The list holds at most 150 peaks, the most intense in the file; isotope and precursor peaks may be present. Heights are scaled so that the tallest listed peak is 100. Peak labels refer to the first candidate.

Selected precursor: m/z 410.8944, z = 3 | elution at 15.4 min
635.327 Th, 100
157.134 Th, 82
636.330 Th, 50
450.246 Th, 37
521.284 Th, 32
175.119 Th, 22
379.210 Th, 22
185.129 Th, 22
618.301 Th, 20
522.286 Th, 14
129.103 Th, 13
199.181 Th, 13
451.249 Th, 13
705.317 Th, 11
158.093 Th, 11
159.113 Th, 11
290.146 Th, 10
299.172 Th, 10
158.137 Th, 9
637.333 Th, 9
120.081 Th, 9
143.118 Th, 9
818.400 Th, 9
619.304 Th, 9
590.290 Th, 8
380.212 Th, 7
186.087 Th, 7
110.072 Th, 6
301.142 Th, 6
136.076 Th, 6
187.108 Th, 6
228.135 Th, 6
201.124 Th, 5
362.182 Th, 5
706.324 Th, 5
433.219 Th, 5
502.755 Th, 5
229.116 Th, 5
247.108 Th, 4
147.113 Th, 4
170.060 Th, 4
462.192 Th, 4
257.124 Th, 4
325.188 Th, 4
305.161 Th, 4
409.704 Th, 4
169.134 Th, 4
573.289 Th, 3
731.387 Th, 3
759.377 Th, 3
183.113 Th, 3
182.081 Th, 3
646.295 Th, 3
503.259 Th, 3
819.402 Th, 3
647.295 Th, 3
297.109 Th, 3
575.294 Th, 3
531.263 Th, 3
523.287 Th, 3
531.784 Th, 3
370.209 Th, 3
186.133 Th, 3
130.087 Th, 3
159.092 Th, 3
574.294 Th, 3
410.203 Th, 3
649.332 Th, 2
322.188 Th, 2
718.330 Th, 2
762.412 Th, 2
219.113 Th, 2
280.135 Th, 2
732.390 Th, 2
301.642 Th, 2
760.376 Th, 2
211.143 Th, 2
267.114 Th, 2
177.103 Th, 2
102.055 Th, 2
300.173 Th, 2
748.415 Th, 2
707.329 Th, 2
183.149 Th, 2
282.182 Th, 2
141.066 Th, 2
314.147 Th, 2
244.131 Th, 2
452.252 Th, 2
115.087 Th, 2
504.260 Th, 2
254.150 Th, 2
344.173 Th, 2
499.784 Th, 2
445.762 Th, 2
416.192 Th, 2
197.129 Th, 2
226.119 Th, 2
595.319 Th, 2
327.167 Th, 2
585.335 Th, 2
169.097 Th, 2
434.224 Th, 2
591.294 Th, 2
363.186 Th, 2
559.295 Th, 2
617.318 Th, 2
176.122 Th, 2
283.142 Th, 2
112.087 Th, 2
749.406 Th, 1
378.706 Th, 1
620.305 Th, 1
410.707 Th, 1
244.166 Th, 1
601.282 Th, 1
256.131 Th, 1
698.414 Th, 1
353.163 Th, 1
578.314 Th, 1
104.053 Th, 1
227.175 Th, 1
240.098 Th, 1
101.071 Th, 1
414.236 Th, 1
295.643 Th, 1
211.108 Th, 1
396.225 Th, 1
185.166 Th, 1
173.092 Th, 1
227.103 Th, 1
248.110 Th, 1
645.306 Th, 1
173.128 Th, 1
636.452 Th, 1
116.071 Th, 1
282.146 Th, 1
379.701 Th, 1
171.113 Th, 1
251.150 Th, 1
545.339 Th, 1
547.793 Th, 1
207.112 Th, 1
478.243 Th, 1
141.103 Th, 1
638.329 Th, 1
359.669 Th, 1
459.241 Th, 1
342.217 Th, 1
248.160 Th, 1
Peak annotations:
112.087 imm. R-NH3
158.093 y1-NH3
175.119 y1
176.122 y1 iso1
199.181 a2
227.175 b2
290.146 y2
353.163 y6²⁺
459.241 y8²⁺
462.192 y4
502.755 y9²⁺
503.259 y9²⁺ iso1
559.295 y10²⁺
590.290 y5
591.294 y5 iso1
705.317 y6
706.324 y6 iso1
707.329 y6 iso2
818.400 y7
819.402 y7 iso1
Best candidate: LISVIDKGDDR
Match confidence: probable, 90%
Also possible: none
Modified residues: none | Precursor mass error: -0.2 ppm | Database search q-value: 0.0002 | Species: Vibrio cholerae | Precursor neutral mass: 1229.661 Da | Stretches of unproven order: G8-D9
Likely also present: ALNAAGFR/2 at m/z 410.23, with b2 185.129, b3 299.172, y2 322.188, b4 370.209, y3 379.210, y4 450.246, y5 521.284, y6 635.327, y7 748.415

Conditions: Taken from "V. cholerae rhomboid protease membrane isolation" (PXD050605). In terms of species, the sample is from Vibrio cholerae O1 biovar El Tor str. N16961. Sample conditions: strain: N16961; material: membrane fraction; fraction: gel band 10. Digestion of the proteins employed trypsin. The mass spectrometer used for acquisition was Orbitrap Fusion Lumos.